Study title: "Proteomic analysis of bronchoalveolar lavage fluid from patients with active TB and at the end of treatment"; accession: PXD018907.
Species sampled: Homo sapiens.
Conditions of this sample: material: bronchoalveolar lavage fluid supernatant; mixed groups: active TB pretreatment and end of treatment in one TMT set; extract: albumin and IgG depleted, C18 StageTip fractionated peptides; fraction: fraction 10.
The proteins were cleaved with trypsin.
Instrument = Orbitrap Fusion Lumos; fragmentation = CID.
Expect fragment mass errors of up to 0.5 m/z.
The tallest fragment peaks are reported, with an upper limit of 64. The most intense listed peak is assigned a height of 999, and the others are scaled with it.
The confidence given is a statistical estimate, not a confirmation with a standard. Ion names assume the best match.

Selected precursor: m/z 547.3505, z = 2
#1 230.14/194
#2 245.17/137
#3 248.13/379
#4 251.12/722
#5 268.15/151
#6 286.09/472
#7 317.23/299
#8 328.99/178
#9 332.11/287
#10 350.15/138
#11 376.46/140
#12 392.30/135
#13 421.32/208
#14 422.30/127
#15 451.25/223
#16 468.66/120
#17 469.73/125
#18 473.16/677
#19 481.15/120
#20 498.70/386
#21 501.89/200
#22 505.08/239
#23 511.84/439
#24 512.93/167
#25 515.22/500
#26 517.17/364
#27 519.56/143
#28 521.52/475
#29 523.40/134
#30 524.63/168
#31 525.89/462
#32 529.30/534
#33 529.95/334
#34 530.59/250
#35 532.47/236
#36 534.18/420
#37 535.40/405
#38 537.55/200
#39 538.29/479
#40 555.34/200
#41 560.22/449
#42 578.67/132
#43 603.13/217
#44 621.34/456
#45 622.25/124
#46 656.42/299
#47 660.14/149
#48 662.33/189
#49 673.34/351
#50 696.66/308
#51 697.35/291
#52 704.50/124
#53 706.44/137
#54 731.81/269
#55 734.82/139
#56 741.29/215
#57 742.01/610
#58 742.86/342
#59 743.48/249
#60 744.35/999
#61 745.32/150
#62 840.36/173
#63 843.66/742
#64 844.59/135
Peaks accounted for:
y5	744.35
y6	843.66
b2	251.12
y2	473.16
parent-H2O++	538.29
b6	621.34
y3	560.22
b5	534.18
y4	673.34
b3-H2O	332.11
b4	421.32
y5 isotope	745.32
b3	350.15
y6 isotope	844.59
b6 isotope	622.25
Shortlist: {"HLVALSPK(+229.16)": "99%"}
Bond coverage: 5 of 7 | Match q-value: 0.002 | Protein: Corticosteroid-binding globulin (SERPINA6, P08185) | Protein's organism: Homo sapiens | Residues the ladder does not order: H1-L2, P7-K8